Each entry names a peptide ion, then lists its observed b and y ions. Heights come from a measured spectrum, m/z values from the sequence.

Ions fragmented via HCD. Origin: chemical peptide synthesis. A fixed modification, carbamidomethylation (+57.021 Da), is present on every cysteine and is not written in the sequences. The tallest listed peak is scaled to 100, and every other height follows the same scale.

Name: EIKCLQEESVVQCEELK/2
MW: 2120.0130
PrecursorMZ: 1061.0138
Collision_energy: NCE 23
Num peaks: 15
260.20 15 y2
371.23 20 b3
389.24 15 y3
678.31 21 y5
806.37 65 y6
901.44 18 b7
905.44 64 y7
939.95 100 y15++
987.96 56 b16++
996.49 60 y16++
1030.49 18 b8
1091.54 26 y9
1220.58 28 y10
1315.66 48 b11
1750.80 15 y14

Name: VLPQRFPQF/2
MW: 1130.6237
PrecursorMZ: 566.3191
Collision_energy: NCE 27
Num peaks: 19
166.09 2 y1
213.16 8 b2
294.14 1 y2
310.21 1 b3
371.22 1 b6++
391.20 3 y3
411.72 1 y6++
419.75 1 b7++
460.24 100 y7++
483.78 1 b8++
516.78 3 y8++
538.27 1 y4
594.37 1 b5
694.37 2 y5
741.44 2 b6
822.43 3 y6
919.48 30 y7
966.55 1 b8
1032.56 1 y8

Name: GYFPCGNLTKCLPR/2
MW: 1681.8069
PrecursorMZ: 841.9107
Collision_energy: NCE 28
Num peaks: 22
175.12 1 y1
221.09 10 b2
272.17 6 y2
368.16 4 b3
385.26 2 y3
545.29 4 y4
609.81 3 y10++
658.33 100 y11++
673.38 3 y5
731.87 28 y12++
774.43 6 y6
813.40 1 y13++
887.51 3 y7
909.39 1 b8
1001.56 2 y8
1010.44 1 b9
1058.58 6 y9
1138.54 1 b10
1218.61 6 y10
1315.66 30 y11
1411.65 1 b12
1462.73 1 y12

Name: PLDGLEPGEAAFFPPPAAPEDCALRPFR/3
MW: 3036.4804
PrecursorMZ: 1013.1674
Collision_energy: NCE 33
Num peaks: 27
175.12 25 y1
211.14 26 b2
326.17 46 b3
383.19 41 b4
419.24 14 y3
460.25 21 y7++
496.28 23 b5
625.32 38 b6
630.81 7 y10++
722.37 4 b7
750.37 19 y13++
798.90 21 y14++
847.43 87 y15++
908.44 5 b9
919.49 44 y7
920.96 16 y16++
994.50 11 y17++
1030.01 14 y18++
1050.51 5 b11
1065.53 22 y19++
1158.57 10 y21++
1207.09 100 y22++
1271.61 19 y23++
1356.67 9 y25++
1414.18 12 y26++
1470.72 7 y27++
1499.74 7 y13

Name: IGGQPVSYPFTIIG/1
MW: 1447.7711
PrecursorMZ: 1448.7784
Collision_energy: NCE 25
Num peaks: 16
356.19 3 b4
552.31 12 b6
639.35 4 b7
647.38 46 y6
802.41 100 b8
810.44 22 y7
897.47 12 y8
899.46 3 b9
1046.53 12 b10
1093.59 33 y10
1147.58 18 b11
1221.65 2 y11
1260.66 42 b12
1278.67 5 y12
1335.69 2 y13
1373.75 37 b13

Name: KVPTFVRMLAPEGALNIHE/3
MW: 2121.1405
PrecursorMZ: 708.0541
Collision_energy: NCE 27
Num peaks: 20
148.06 28 y1
228.17 16 b2
285.12 17 y2
398.20 3 y3
490.25 15 y9++
512.25 3 y4
525.76 2 y10++
572.34 3 b10++
625.33 2 y5
696.37 3 y6
749.42 6 b14++
753.39 7 y7
775.41 3 y14++
848.95 8 y15++
862.98 3 b16++
899.47 7 y16++
919.52 2 b17++
948.00 100 y17++
979.48 9 y9
997.53 8 y18++

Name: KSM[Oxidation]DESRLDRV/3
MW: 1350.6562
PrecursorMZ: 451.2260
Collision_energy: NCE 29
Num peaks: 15
118.09 1 y1
216.13 1 b2
274.19 7 y2
363.17 1 b3
373.22 49 y6++
389.21 3 y3
425.69 2 b7++
437.74 24 y7++
478.20 4 b4
495.25 9 y8++
502.30 4 y4
539.75 3 b9++
568.77 17 y9++
607.24 6 b5
612.29 100 y10++

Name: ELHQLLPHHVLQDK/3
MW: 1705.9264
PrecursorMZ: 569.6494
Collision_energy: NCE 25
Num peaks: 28
147.11 21 y1
243.13 5 b2
262.14 16 y2
370.21 95 y6++
380.19 42 b3
390.20 5 y3
438.74 19 y7++
484.77 21 b8++
487.26 97 y8++
503.28 29 y4
508.25 25 b4
543.81 38 y9++
553.30 25 b9++
600.35 54 y10++
602.35 49 y5
602.83 11 b10++
621.34 29 b5
659.37 13 b11++
664.38 85 y11++
723.40 13 b12++
732.91 100 y12++
734.42 43 b6
739.41 64 y6
780.92 41 b13++
876.47 11 y7
968.53 17 b8
973.52 25 y8
1086.61 4 y9

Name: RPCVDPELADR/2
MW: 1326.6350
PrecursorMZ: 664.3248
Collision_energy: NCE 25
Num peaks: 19
175.12 19 y1
254.16 2 b2
290.15 1 y2
361.18 1 y3
427.69 1 b7++
474.27 8 y4
484.24 1 b8++
513.26 1 b4
519.76 1 b9++
586.27 1 y10++
628.29 100 b5
700.36 97 y6
815.39 1 y7
854.38 9 b7
967.47 2 b8
1038.50 2 b9
1074.49 1 y9
1153.53 15 b10
1171.54 6 y10

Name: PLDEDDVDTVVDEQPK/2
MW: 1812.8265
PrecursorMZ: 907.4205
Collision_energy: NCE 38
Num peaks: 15
147.11 29 y1
211.14 33 b2
244.17 100 y2
326.17 64 b3
372.22 12 y3
455.21 21 b4
501.27 24 y4
570.24 27 b5
616.29 17 y5
685.27 24 b6
715.36 13 y6
784.34 7 b7
814.43 8 y7
899.36 7 b8
915.48 10 y8

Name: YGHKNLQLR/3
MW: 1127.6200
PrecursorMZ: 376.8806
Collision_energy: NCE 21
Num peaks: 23
144.61 1 y2++
175.12 4 y1
208.63 1 y3++
221.09 9 b2
243.63 1 b4++
265.18 3 y4++
288.20 19 y2
300.65 5 b5++
322.20 1 y5++
357.19 11 b6++
358.15 5 b3
386.25 16 y6++
416.26 24 y3
421.22 3 b7++
454.77 46 y7++
477.76 1 b8++
483.29 100 y8++
486.25 2 b4
529.35 9 y4
600.29 3 b5
643.39 9 y5
713.37 1 b6
771.48 7 y6

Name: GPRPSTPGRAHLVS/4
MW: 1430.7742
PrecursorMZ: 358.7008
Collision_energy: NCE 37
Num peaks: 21
106.05 44 y1
155.08 19 b2
156.09 15 b3++
205.12 15 y2
228.14 6 y6+++
247.15 6 y7+++
248.14 4 b5++
298.66 4 b6++
311.18 100 b3
408.24 5 b4
418.74 3 y8++
453.75 78 b9++
455.26 11 y4
489.27 17 b10++
495.27 48 b5
526.30 12 y5
557.80 38 b11++
596.32 21 b6
750.39 6 b8
836.47 3 y8
977.53 7 b10